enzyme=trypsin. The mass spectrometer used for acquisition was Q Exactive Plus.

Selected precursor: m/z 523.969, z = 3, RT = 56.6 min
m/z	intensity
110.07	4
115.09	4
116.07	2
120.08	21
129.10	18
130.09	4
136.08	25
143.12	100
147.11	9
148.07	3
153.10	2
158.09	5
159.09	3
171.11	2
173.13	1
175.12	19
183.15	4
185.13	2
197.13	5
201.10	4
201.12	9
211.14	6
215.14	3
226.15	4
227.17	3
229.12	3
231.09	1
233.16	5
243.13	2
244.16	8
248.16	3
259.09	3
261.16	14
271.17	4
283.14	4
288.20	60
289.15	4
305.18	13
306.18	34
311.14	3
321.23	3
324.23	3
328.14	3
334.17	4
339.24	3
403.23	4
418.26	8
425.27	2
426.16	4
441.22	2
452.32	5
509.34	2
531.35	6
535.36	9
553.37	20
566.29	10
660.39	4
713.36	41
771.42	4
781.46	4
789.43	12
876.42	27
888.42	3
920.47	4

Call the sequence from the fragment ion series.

Precursor: m/z 523.969; charge: 3+; neutral mass: 1568.885 Da.

y series, C-terminal end first, starting from the mass of water plus a proton (19.018):
y1 147.11: +128.09 = K
y2 248.16: +101.05 = T
y3 305.18: +57.02 = G
y4 418.26: +113.08 = L/I
y5 531.35: +113.09 = L/I
y6 660.39: +129.04 = E
y7 789.43: +129.04 = E
y8 920.47: +131.04 = M
Subtracting the last y ion from MH+: 649.42 = a stretch that the mass alone does not identify

b ladder (N-terminus first), start = proton (1.007):
b2 226.15: +225.14 = a mass that would fit K + P
b3 339.24: +113.09 = L/I
b4 452.32: +113.08 = L/I
b5 553.37: +101.05 = T
b7 781.46: +228.09 = a mass that would fit M + P, or N + N

Across the two ladders, b 553.37 to the complement of y 920.47: 97.06 = P

Together the steps give (225.14 Da)LLTPMEELLGTK, with each open stretch written as its mass. I and L are not distinguished.

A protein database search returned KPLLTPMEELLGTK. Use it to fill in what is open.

225.14 Da is KP, whose residues add up to 225.148.
The peptide's calculated mass is 1568.885 Da.

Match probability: 99%
Ions assigned:
116.07 → y2-NH3 2+
129.10 → y1-H2O
130.09 → y1-NH3
147.11 → y1
201.12 → y4-NH3 2+
226.15 → b2
248.16 → y2
305.18 → y3
321.23 → b3-H2O
324.23 → internal PLL
339.24 → b3
418.26 → y4
425.27 → internal PLLT
452.32 → b4
531.35 → y5
535.36 → b5-H2O
553.37 → b5
660.39 → y6
771.42 → y7-H2O
781.46 → b7
789.43 → y7
920.47 → y8